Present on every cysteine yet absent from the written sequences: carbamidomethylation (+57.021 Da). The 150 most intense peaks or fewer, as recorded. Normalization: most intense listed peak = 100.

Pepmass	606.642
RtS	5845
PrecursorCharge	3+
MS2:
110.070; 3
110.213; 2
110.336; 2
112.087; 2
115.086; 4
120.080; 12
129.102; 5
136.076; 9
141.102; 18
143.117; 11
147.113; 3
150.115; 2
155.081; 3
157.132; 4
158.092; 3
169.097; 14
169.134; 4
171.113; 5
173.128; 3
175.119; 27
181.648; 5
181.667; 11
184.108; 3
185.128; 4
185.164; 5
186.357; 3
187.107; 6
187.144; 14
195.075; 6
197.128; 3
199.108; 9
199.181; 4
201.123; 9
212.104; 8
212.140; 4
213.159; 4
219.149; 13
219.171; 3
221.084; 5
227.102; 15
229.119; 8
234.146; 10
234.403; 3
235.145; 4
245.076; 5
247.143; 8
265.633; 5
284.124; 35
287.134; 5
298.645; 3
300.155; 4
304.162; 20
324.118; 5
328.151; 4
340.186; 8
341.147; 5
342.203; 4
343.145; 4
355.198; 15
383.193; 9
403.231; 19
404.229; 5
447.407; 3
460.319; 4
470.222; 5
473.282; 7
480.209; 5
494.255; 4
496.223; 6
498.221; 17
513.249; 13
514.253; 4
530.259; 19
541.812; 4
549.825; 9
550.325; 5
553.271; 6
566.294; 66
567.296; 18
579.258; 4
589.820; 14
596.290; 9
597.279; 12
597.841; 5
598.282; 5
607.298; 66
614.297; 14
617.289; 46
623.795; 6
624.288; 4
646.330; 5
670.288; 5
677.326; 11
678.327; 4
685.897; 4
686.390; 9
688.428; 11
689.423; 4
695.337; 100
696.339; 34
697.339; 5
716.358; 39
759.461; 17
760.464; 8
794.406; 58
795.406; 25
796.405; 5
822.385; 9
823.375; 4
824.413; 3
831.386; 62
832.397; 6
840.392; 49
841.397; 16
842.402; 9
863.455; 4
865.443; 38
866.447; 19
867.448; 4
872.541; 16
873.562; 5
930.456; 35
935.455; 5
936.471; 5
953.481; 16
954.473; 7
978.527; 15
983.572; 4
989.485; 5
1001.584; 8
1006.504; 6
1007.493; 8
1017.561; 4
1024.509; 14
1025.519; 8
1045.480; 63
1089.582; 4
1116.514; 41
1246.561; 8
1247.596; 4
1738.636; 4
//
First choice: LGPNMTPELAVEYVER
Est. probability: 99%
Modifications: none
Molecular formula: C80H128N20O26S
Calculated monoisotopic mass: 1816.9029 Da
Share of listed intensity explained: 46%
Bonds covered: 11 of 15
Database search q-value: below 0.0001
Protein: Phospho-2-dehydro-3-deoxyheptonate aldolase AroG (aroG, O53512)
Protein positions: 307-322
Neutral mass: 1816.904 Da
Stretches of unproven order: L1-G2, P3-M5, P7-E8
Annotation:
immonium R-NH3	112.087
immonium Y	136.076
a2	143.117
int GP	155.081
int LA-CO	157.132
y1-NH3	158.092
b2	171.113
y1	175.119
int PN-CO	184.108
int LA	185.128
int TP	199.108
int VE-CO	201.123
int PN	212.104
int PE	227.102
int VE	229.119
y2-NH3	287.134
int AVE	300.155
y2	304.162
int TPE	328.151
int PEL	340.186
int PNM	343.145
y3	403.231
b5-NH3	496.223
b5	513.249
b5 isotope	514.253
y4	566.294
y4 isotope	567.296
b6-H2O	596.290
b6	614.297
int PNMTPE	670.288
y5-H2O	677.326
y5-H2O isotope	678.327
y5	695.337
y5 isotope	696.339
y5 2nd isotope	697.339
y6	794.406
y6 isotope	795.406
y6 2nd isotope	796.405
b8-H2O	822.385
y14 2+	824.413
b8	840.392
b8 isotope	841.397
b8 2nd isotope	842.402
y7	865.443
y7 isotope	866.447
y7 2nd isotope	867.448
b9	953.481
y8	978.527
b10-H2O	1006.504
b10-NH3	1007.493
b10	1024.509
b10 isotope	1025.519

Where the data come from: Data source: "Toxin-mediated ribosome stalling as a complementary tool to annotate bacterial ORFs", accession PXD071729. The sample was sourced from Mycobacterium tuberculosis H37Rv. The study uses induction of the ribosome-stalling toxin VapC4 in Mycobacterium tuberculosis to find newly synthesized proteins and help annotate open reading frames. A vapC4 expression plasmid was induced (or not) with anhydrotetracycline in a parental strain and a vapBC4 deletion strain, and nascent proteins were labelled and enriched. Digested with trypsin. The instrument used was Orbitrap Eclipse.